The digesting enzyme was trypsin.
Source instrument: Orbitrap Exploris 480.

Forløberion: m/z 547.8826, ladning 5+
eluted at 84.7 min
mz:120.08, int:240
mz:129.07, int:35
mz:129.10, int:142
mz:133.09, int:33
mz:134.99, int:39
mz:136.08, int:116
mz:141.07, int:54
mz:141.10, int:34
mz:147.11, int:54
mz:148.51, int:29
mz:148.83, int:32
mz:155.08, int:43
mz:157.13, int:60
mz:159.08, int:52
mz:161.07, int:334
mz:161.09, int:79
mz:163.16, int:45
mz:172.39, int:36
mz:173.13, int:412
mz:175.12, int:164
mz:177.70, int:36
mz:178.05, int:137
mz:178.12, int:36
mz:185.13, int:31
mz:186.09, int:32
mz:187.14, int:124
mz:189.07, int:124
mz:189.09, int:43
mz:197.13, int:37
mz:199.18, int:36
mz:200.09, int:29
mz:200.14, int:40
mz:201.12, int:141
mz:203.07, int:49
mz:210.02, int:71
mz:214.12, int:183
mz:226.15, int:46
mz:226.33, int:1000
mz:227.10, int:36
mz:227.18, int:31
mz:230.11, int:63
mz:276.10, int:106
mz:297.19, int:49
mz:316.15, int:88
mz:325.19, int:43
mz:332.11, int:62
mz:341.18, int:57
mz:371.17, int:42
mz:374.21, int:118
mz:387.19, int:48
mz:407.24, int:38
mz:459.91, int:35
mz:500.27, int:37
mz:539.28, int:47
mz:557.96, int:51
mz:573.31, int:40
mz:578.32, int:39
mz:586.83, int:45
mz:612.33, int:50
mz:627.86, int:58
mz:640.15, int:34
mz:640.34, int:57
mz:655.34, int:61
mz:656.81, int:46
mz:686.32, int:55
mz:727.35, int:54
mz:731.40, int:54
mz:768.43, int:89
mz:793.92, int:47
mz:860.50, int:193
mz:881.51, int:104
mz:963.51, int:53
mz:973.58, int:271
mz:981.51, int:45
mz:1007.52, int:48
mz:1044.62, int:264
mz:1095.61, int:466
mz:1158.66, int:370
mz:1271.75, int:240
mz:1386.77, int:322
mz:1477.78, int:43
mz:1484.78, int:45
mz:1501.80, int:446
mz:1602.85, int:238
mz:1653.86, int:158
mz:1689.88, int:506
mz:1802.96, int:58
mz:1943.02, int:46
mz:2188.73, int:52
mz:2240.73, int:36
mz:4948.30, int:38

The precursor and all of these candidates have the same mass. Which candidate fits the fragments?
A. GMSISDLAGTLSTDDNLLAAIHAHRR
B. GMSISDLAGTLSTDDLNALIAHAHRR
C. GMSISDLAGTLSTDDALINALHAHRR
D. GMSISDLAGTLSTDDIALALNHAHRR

B, GMSISDLAGTLSTDDLNALIAHAHRR. The b and y ion matches total 11 for A, 14 for B, 10 for C and 10 for D.

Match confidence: 99%
Marked peaks: {"1689.88": "y15", "1501.80": "y13", "173.13": "SI-CO internal", "1158.66": "y10", "161.07": "a2", "1386.77": "y12", "973.58": "y8", "1044.62": "y9", "1271.75": "y11", "1602.85": "y14", "860.50": "y7", "175.12": "y1", "201.12": "SI internal", "189.07": "b2", "374.21": "y6(2+)", "276.10": "b3", "316.15": "ISD internal", "161.09": "ST-CO internal", "230.11": "AGT internal", "332.11": "TDD internal", "157.13": "LA-CO internal", "1802.96": "y16", "627.86": "y11-NH3(2+)", "686.32": "b7-H2O", "141.07": "GT-H2O internal", "159.08": "GT internal", "203.07": "SD internal", "387.19": "SDLA internal", "1943.02": "y18-H2O", "1484.78": "y13-NH3", "189.09": "ST internal", "371.17": "b4-H2O", "199.18": "LI-CO internal", "129.07": "AG internal", "186.09": "NA internal", "185.13": "LA internal", "227.18": "LI internal"}